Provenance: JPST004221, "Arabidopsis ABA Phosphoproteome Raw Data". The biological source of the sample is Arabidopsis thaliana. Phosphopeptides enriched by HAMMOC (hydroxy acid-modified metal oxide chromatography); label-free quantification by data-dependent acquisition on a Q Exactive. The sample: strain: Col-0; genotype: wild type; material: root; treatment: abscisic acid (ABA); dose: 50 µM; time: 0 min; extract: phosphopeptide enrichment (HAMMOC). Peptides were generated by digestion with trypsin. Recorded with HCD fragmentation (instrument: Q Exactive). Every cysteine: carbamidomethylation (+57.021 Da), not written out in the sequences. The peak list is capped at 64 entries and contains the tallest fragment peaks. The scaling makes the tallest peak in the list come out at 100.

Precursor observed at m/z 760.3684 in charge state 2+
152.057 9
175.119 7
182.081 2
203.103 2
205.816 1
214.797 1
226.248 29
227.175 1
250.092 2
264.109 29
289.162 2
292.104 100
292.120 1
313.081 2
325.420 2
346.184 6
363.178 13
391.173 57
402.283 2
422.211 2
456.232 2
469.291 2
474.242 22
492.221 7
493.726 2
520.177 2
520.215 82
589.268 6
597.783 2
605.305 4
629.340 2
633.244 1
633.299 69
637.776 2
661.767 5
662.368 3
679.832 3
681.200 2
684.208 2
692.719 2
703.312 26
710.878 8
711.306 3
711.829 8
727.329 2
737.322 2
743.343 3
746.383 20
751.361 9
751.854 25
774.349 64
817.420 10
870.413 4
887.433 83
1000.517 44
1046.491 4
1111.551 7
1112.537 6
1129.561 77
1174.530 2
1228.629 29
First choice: N[Ammonia-loss]GHVEIIANDQGNR
Posterior probability: 70%
Other possibilities: something unlisted, probability 30%
Fragment annotation:
ion	m/z
y(1)	175.119
internal II	227.175
a(3)	264.109
y(2)	289.162
b(3)	292.104
y(3)	346.184
a(4)	363.178
b(4)	391.173
y(4)-H2O	456.232
y(4)	474.242
a(5)	492.221
b(5)	520.215
y(5)	589.268
a(6)	605.305
b(6)	633.299
y(6)	703.312
b(7)	746.383
precursor-H2O 2+	751.361
precursor-NH3 2+	751.854
y(7)	774.349
b(8)	817.420
y(8)-NH3	870.413
y(8)	887.433
y(9)	1000.517
b(10)	1046.491
y(10)-H2O	1111.551
y(10)-NH3	1112.537
y(10)	1129.561
y(11)	1228.629